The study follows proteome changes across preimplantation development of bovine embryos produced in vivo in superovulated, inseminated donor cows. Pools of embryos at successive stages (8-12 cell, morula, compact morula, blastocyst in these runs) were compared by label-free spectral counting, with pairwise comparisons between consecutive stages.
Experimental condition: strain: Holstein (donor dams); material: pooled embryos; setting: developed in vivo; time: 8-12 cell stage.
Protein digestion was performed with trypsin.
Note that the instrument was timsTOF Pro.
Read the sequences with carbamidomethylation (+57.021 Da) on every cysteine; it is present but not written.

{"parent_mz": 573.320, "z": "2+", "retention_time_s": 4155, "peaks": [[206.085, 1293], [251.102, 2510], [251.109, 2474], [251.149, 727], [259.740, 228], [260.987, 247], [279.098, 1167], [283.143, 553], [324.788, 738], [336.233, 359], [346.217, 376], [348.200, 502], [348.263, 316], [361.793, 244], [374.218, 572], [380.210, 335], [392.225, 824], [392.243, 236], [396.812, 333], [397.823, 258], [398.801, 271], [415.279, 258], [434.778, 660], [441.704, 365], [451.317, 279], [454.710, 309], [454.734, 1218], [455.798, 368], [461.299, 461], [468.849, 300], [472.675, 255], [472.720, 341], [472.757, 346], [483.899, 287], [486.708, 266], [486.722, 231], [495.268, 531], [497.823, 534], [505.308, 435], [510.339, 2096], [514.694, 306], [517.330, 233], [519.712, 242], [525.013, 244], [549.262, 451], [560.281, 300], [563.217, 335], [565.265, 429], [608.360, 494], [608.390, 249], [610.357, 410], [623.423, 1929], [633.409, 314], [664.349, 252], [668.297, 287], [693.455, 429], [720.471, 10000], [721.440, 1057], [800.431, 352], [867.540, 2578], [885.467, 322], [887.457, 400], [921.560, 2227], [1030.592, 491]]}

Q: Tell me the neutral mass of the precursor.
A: Taking the proton mass 1.00728 off the m/z and then multiplying by 2 gives 1144.625 Da.

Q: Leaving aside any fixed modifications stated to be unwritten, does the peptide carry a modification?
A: Negative.

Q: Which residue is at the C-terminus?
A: Lysine (K)

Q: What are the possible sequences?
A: DYFPIHLIK - 0.99

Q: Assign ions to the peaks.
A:
- a2, 251.10
- internal IH, 251.15
- b2, 279.10
- internal PIH, 348.20
- internal FPIH, 495.27
- y4, 510.34
- y5, 623.42
- y6, 720.47
- y7, 867.54
- y8, 1030.59